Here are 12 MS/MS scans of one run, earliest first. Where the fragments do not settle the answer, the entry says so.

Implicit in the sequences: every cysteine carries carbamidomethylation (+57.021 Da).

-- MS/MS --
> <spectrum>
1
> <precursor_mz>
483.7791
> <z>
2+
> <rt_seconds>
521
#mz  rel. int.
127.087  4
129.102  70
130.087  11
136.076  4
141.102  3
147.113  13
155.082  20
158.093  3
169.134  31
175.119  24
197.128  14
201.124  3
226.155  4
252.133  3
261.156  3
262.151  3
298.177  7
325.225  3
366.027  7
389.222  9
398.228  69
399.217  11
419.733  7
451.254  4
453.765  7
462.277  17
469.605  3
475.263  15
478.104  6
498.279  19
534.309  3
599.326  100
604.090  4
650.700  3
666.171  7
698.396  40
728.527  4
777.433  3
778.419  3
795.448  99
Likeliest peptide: [Carbamyl]-KPVTVHSR
Conf.: secure
Next best: none
Matched peaks: y1-NH3 (158.09); internal PV-CO (169.13); y1 (175.12); internal PV (197.13); internal VT (201.12); b2-NH3 (252.13); y2 (262.15); internal PVT (298.18); y7-H2O^2 (389.22); y7^2 (398.23); precursor-NH3^2 (475.26); y4 (498.28); y5 (599.33); y6 (698.40); y7-H2O (777.43); y7-NH3 (778.42); y7 (795.45)

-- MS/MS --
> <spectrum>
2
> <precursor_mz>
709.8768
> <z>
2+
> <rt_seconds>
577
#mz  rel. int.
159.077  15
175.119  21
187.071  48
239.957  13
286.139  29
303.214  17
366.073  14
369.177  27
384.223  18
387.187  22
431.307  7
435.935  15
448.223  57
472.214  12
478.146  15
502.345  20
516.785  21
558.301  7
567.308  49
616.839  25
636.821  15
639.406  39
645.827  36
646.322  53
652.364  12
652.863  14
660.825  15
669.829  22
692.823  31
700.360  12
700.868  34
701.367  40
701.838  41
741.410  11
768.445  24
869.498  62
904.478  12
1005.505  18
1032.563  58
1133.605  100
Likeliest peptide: DAVTYTEHAKRK
Conf.: secure
Next best: none
Matched peaks: a2 (159.08); b2 (187.07); b3 (286.14); y2 (303.21); b4-H2O (369.18); b4 (387.19); y3 (431.31); y4 (502.35); y8^2 (516.79); y9-H2O^2 (558.30); y9^2 (567.31); y10^2 (616.84); b11^2 (636.82); y5 (639.41); y11^2 (652.36); y11^2 M+1 (652.86); precursor-H2O^2 (700.87); precursor-NH3^2 (701.37); y6 (768.45); y7 (869.50); y8 (1032.56); y9 (1133.61)

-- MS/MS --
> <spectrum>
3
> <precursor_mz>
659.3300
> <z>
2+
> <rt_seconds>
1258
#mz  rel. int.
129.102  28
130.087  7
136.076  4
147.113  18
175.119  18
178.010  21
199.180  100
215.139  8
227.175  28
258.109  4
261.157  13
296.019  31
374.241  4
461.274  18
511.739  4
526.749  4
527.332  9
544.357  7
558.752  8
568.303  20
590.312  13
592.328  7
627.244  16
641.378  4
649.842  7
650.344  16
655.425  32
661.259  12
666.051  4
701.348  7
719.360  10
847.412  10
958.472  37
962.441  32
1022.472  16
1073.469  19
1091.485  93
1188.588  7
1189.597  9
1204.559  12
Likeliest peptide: IIEDQQ[Deamidated]ESLNK
Conf.: probable
Next best: IIEDQ[Deamidated]QESLNK (outside chance)
The peaks do not settle the modification site.
Matched peaks, assuming the first: y1-H2O (129.10); y1-NH3 (130.09); y1 (147.11); a2 (199.18); b2 (227.18); internal QQ[Deamidated] (258.11); y2 (261.16); y3 (374.24); y4 (461.27); y5 (590.31); y6-H2O (701.35); y6 (719.36); y7 (847.41); y8 (962.44); y9-H2O (1073.47); y9 (1091.49); y10 (1204.56)

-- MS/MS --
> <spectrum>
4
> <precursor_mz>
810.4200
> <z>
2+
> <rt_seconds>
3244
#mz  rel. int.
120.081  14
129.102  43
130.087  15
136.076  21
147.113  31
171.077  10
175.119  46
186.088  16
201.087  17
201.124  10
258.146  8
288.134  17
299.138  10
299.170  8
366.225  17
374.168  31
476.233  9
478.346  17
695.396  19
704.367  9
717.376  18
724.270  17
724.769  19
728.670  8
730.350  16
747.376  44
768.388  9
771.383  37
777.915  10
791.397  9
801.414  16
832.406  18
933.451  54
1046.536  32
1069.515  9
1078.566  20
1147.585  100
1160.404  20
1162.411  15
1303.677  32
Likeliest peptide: STQGVTLTDLQEAEK
Conf.: probable
Next best: none
Matched peaks: y1-H2O (129.10); y1-NH3 (130.09); y1 (147.11); b2-H2O (171.08); internal QG (186.09); internal EA (201.09); internal VT (201.12); y2-H2O (258.15); b3-H2O (299.14); b4 (374.17); y4 (476.23); y6 (717.38); b8-NH3 (771.38); y7 (832.41); y8 (933.45); y9 (1046.54); y10 (1147.59); y12 (1303.68)

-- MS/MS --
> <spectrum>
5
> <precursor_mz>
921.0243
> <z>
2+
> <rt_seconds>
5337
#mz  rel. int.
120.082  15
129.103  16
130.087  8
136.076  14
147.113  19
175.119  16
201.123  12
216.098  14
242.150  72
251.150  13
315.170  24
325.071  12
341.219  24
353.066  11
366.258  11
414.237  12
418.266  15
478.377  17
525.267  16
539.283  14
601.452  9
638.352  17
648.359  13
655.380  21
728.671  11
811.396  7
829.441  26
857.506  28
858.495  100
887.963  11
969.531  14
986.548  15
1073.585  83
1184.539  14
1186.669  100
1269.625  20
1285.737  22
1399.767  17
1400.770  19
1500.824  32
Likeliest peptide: LQVTNVLSQPLTQ[Deamidated]ATVK
Conf.: secure
Next best: none
Matched peaks: y1-H2O (129.10); y1-NH3 (130.09); y1 (147.11); internal VT (201.12); internal TN (216.10); b2 (242.15); b3 (341.22); internal VTNV (414.24); y4 (418.27); b5-NH3 (539.28); b6-NH3 (638.35); y6 (648.36); b6 (655.38); y8 (858.50); y9-NH3 (969.53); y9 (986.55); y10 (1073.59); y11 (1186.67); y12 (1285.74); y14 (1500.82)

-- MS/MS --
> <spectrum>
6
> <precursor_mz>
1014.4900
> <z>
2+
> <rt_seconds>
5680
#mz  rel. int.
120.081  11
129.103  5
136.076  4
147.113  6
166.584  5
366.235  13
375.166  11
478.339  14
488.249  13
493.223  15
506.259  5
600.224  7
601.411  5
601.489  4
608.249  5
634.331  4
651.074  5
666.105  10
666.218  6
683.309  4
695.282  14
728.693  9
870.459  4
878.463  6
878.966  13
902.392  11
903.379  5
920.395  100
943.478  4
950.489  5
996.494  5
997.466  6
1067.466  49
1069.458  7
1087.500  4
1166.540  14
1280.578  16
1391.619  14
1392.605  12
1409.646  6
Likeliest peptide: IGSFTIQNVFPQSDGDSSK at M+1
Conf.: probable
Next best: none
Matched peaks: immonium F (120.08); y1-H2O (129.10); y1 (147.11); b5-H2O (488.25); y5 (493.22); b5 (506.26); internal PQSDGD (600.22); y6 (608.25); y7 (695.28); y9-H2O (902.39); y9-NH3 (903.38); y9 (920.40); b9-NH3 (943.48); y10 (1067.47); y11 (1166.54); y12 (1280.58); y13-NH3 (1391.62)

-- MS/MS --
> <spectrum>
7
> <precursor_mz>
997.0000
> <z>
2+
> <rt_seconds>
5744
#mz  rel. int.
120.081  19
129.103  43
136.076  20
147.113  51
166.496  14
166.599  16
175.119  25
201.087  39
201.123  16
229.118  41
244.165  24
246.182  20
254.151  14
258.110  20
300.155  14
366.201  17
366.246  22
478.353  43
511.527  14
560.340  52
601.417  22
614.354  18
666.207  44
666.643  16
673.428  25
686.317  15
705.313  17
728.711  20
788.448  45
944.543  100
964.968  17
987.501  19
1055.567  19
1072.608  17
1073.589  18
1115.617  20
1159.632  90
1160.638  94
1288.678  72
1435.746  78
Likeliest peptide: EAVEQFESQGVDLSNIVK at M+1
Conf.: probable
Next best: none
Matched peaks: immonium F (120.08); y1-H2O (129.10); y1 (147.11); b2 (201.09); internal LS (201.12); internal VE (229.12); y2 (246.18); internal EQ (258.11); b3 (300.16); y5 (560.34); y6 (673.43); b6-H2O (686.32); y7 (788.45); y9 (944.54); precursor-H2O^2 (987.50); y10-NH3 (1055.57); y10 (1072.61); y11 (1159.63); y11 M+1 (1160.64); y12 (1288.68); y13 (1435.75)

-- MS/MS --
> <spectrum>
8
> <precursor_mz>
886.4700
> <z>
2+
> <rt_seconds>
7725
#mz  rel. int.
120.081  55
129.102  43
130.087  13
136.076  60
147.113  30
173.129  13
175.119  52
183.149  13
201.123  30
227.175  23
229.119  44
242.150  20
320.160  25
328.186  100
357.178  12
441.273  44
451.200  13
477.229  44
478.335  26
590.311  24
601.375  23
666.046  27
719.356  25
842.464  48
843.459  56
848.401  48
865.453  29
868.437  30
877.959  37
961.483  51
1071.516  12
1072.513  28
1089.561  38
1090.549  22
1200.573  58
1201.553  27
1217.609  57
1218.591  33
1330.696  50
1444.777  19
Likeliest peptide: IDVLLQQIEELGSEGK at M+1
Conf.: favoured
Next best: IDVLLQ[Deamidated]QIEELGSEGK (outside chance)
The 1 Da shift has two readings: isotope or deamidation.
Matched peaks, assuming the first: y1-H2O (129.10); y1-NH3 (130.09); y1 (147.11); a2 (201.12); internal LL (227.18); b2 (229.12); internal LQ (242.15); b3 (328.19); b4 (441.27); y5 (477.23); y6 (590.31); y7 (719.36); y8 (848.40); y9 (961.48); y10-H2O (1071.52); y10-NH3 (1072.51); y10 (1089.56); y11-NH3 (1200.57); y11 (1217.61); y12 (1330.70)

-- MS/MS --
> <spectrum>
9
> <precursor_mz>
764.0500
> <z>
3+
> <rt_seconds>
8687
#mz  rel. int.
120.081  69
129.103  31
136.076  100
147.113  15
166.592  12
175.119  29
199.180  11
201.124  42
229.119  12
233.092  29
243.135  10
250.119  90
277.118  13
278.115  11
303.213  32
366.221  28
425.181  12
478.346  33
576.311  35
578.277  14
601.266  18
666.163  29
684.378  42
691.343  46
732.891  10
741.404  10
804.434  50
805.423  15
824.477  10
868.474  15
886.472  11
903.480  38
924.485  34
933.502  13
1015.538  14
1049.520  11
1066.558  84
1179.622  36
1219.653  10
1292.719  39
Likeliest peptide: NYFENTDILIYVIDSADRK at M+1
Conf.: favoured
Next best: NYFEN[Deamidated]TDILIYVIDSADRK (outside chance)
The 1 Da shift has two readings: isotope or deamidation.
Matched peaks, assuming the first: immonium F (120.08); y1-H2O (129.10); immonium Y (136.08); y1 (147.11); internal DI-CO (201.12); internal DI (229.12); a2 (250.12); internal FE (277.12); b2 (278.12); y2 (303.21); b3 (425.18); y5 (576.31); y6 (691.34); y7 (804.43); y15^2 (868.47); y8-NH3 (886.47); y8 (903.48); y16-NH3^2 (924.49); y9-NH3 (1049.52); y9 (1066.56); y10 (1179.62); y11 (1292.72)

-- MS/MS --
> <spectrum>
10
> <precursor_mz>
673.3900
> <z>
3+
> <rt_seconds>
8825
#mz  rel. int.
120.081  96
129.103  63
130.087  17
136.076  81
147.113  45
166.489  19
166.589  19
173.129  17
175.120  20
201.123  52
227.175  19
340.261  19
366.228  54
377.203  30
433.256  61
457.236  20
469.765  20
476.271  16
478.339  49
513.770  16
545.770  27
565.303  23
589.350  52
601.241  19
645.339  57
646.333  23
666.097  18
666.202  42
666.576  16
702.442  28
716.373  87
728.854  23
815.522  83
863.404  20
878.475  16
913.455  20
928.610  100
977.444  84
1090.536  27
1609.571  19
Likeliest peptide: RYIPDAM[Oxidation]NLILLLVTEK
Conf.: secure
Next best: none
Matched peaks: y1-H2O (129.10); y1-NH3 (130.09); immonium Y (136.08); y1 (147.11); internal VT-CO (173.13); internal VT (201.12); internal LI (227.18); internal LIL (340.26); y3 (377.20); b3 (433.26); y4 (476.27); b9^2 (545.77); y5 (589.35); b5 (645.34); y6 (702.44); b6 (716.37); y7 (815.52); b7 (863.40); b8-CH4SO (913.46); y8 (928.61); b8 (977.44); b9 (1090.54)

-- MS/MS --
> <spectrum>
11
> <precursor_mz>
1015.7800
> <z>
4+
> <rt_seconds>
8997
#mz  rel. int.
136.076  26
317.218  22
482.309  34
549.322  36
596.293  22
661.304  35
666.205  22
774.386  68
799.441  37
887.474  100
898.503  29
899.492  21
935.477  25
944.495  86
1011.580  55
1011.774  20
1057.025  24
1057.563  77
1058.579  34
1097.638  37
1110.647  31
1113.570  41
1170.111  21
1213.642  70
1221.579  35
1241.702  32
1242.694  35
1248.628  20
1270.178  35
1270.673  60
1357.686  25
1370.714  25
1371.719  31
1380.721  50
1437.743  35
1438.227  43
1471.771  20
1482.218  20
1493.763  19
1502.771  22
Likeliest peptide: RNDFQLIGIQDGYLSLLQDSGEVREDLRLPEGDLGK at M+1
Conf.: probable
Next best: none
Matched peaks: immonium Y (136.08); y3 (317.22); y10^2 (549.32); b5 (661.30); b6 (774.39); b7 (887.47); y17^2 (935.48); b8 (944.50); y19^2 (1057.03); b9 (1057.56); y10 (1097.64); y20^2 (1113.57); y21^2 (1170.11); y22^2 (1213.64); y23^2 (1270.18); y23^2 M+1 (1270.67); b12 (1357.69); y25-NH3^2 (1371.72); y26^2 (1437.74)

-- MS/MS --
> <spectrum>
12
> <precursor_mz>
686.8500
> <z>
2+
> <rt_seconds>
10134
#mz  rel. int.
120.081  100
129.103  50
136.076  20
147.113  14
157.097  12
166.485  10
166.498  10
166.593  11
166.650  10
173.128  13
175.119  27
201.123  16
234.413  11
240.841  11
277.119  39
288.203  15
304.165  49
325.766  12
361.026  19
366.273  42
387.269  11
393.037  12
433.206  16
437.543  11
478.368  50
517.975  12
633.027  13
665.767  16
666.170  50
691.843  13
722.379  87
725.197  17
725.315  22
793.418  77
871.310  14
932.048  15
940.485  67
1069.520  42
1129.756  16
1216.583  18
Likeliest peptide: [Carbamyl]-LFEFAGYDVLR
Conf.: secure
Next best: none
Matched peaks: immonium F (120.08); a1 (129.10); immonium Y (136.08); b1 (157.10); y1 (175.12); internal FE (277.12); y2 (288.20); b2 (304.17); y3 (387.27); b3 (433.21); y6 (722.38); y7 (793.42); y8 (940.49); y9 (1069.52); y10 (1216.58)

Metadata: Species sampled: Homo sapiens. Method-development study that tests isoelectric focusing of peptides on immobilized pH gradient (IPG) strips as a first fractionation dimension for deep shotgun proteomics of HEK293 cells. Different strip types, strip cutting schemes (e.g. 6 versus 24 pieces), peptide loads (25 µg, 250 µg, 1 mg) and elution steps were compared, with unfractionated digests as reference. Sample details: strain: HEK293; material: cells; dose: 25 µg peptide. The protease here was trypsin. Fragmentation = HCD.